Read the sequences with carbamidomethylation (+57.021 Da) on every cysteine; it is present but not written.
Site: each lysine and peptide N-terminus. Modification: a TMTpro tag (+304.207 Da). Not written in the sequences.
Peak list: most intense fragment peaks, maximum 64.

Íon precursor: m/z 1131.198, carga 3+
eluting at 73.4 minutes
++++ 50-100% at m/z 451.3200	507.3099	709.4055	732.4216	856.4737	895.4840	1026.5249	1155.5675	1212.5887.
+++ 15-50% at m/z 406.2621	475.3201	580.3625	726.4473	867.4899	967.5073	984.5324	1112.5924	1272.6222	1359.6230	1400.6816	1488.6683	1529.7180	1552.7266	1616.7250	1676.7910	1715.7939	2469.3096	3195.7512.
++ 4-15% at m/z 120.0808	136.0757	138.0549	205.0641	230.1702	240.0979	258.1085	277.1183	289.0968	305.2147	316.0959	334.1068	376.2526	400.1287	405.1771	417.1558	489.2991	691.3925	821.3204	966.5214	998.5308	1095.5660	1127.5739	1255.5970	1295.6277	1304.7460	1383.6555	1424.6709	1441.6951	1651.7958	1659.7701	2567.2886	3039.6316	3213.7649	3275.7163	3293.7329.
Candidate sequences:
#1 TTPQYMEGM(+15.99)EQVFEQCQQFEEK - 0.99
Modifications: oxidation on M9; Bonds covered: 20 of 21; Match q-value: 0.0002; Protein: Protein kinase C and casein kinase substrate in neurons protein 1 (Pacsin1, Q9Z0W5); Location: 216-237; Stretches of unproven order: P3-Q4
Assignments: y1 at 451.32, y2 at 580.36, y3 at 709.41, y4 at 856.47, y5 at 984.53, y6 at 1112.59, y7 at 1272.62, y8 at 1400.68, y9 at 1529.72, y10 at 1676.79, b1 at 406.26, b2 at 507.31, b4 at 732.42, b5 at 895.48, b6 at 1026.52, b7 at 1155.57, b8 at 1212.59, b9 at 1359.62, b10 at 1488.67, b11 at 1616.73, b12 at 1715.79, y3-H2O at 691.39, y5-H2O at 966.52, y5-NH3 at 967.51, y6-NH3 at 1095.57, y7-NH3 at 1255.60, y8-NH3 at 1383.66, y10-NH3 at 1659.77, b2-H2O at 489.30, b9-CH4SO at 1295.63, b10-CH4SO at 1424.67, b11-CH4SO at 1552.73, b12-CH4SO at 1651.80, a5 at 867.49, a6 at 998.53, a7 at 1127.57, internal GM(+15.99) at 205.06, internal EQ-H2O at 240.10, internal EQ at 258.11, internal FE at 277.12, internal QC at 289.10, internal EGM(+15.99)-H2O at 316.10, internal EGM(+15.99) at 334.11, internal FEQ at 405.18, internal QCQ at 417.16, Imm-F at 120.08, Imm-Y at 136.08, intact tag at 305.21

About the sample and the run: Derived from Rattus norvegicus. Sample conditions: material: hippocampus; time: young adult (8 weeks old at start); tmt mix: ethanol gavage and water gavage rats; fraction: 13. The peptides come from proteins digested with trypsin. Acquisition was done on Q Exactive HF.